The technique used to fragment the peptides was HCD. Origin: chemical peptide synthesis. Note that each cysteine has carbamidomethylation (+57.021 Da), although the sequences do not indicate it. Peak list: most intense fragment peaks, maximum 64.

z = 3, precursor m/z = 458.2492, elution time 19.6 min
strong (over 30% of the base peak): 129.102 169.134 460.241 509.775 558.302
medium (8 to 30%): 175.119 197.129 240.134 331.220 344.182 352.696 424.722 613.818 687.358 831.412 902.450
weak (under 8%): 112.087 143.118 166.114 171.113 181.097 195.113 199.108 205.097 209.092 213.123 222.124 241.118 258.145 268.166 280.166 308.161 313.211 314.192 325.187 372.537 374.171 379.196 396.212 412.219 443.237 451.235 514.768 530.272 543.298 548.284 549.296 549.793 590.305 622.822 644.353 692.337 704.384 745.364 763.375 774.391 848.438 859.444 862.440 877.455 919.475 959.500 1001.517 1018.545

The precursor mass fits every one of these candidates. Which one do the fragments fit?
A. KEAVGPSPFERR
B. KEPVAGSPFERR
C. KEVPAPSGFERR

B

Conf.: near certain
Explained peaks: imm R-NH3 = 112.087; internal-VA-CO = 143.118; y2^2 = 166.114; internal-PV-CO = 169.134; internal-VA = 171.113; y1 = 175.119; internal-PV = 197.129; y3-NH3^2 = 222.124; b2-H2O = 240.134; b2-NH3 = 241.118; b2 = 258.145; internal-PVA = 268.166; y2-H2O = 313.211; y2-NH3 = 314.192; internal-PVAG = 325.187; y2 = 331.220; y5-NH3^2 = 344.182; y5^2 = 352.696; y10^3 = 372.537; internal-PFE = 374.171; y6^2 = 396.212; internal-PVAGS = 412.219; y7^2 = 424.722; y3-NH3 = 443.237; y8-H2O^2 = 451.235; y8^2 = 460.241; y9^2 = 509.775; internal-PFER = 530.272; y10-H2O^2 = 549.296; y10-NH3^2 = 549.793; y10^2 = 558.302; y4-NH3 = 590.305; y11-H2O^2 = 613.818; y11^2 = 622.822; y5-NH3 = 687.358; y5 = 704.384; y6-NH3 = 774.391; y7-NH3 = 831.412; y7 = 848.438; y8-NH3 = 902.450; y8 = 919.475; y9-NH3 = 1001.517; y9 = 1018.545